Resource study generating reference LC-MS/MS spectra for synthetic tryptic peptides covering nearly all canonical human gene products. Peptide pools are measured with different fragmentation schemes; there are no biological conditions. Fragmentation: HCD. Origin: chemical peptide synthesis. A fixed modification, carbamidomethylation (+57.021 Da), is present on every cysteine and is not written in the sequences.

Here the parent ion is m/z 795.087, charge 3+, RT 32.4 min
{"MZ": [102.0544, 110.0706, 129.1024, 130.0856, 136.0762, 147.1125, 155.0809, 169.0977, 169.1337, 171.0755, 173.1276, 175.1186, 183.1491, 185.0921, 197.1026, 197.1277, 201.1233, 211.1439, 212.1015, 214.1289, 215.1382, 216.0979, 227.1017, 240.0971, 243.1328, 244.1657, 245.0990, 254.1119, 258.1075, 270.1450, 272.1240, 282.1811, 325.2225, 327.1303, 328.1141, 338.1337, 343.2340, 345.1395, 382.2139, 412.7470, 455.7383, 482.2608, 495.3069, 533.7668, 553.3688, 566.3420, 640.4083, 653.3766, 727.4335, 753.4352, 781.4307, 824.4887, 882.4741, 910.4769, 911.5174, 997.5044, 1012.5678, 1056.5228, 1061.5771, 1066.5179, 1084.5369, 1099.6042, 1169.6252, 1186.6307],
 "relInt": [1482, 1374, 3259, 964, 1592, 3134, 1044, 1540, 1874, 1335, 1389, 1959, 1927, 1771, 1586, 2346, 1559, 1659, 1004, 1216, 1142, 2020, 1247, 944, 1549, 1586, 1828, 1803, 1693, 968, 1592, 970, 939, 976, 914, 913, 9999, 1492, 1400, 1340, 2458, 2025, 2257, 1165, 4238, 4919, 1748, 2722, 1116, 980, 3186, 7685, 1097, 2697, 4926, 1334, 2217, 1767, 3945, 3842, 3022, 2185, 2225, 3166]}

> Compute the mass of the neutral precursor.
M = (m/z − 1.00728) × 3 = 2382.239 Da.

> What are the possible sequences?
  GRPALASQESSLSSTSPSSPLPVK [99%]

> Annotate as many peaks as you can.
| m/z | ion |
|---|---|
| 102.0544 | E immonium |
| 129.1024 | y1-H2O |
| 130.0856 | y1-NH3 |
| 147.1125 | y1 |
| 169.0977 | int. PA |
| 169.1337 | int. PV-CO |
| 173.1276 | int. SL-CO |
| 183.1491 | int. PL-CO |
| 185.0921 | int. SP |
| 197.1026 | b2-NH3 |
| 197.1277 | int. PV |
| 201.1233 | int. SL |
| 211.1439 | int. PL |
| 214.1289 | b2 |
| 216.0979 | int. SQ |
| 240.0971 | int. QE-H2O |
| 254.1119 | int. SPS-H2O |
| 258.1075 | int. QE |
| 272.1240 | int. SPS |
| 282.1811 | int. PAL |
| 325.2225 | y3-H2O |
| 327.1303 | int. SQE-H2O |
| 343.2340 | y3 |
| 345.1395 | int. SQE |
| 382.2139 | b4 |
| 412.7470 | y8++ |
| 455.7383 | b9++ |
| 482.2608 | int. PSSPL |
| 495.3069 | b5 |
| 533.7668 | b11-H2O++ |
| 553.3688 | y5 |
| 566.3420 | b6 |
| 640.4083 | y6 |
| 653.3766 | b7 |
| 727.4335 | y7 |
| 753.4352 | a8 |
| 781.4307 | b8 |
| 824.4887 | y8 |
| 882.4741 | a9 |
| 910.4769 | b9 |
| 911.5174 | y9 |
| 997.5044 | b10 |
| 1012.5678 | y10 |
| 1066.5179 | b11-H2O |
| 1084.5369 | b11 |
| 1099.6042 | y11 |
| 1186.6307 | y12 |

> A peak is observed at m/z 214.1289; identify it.
The peak at m/z 214.1289 is b2: the first 2 residues (GR), charge 1+.

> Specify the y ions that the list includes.
y1, y3, y5, y6, y7, y8, y9, y10, y11 and y12.

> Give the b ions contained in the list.
b2, b4, b5, b6, b7, b8, b9, b10 and b11.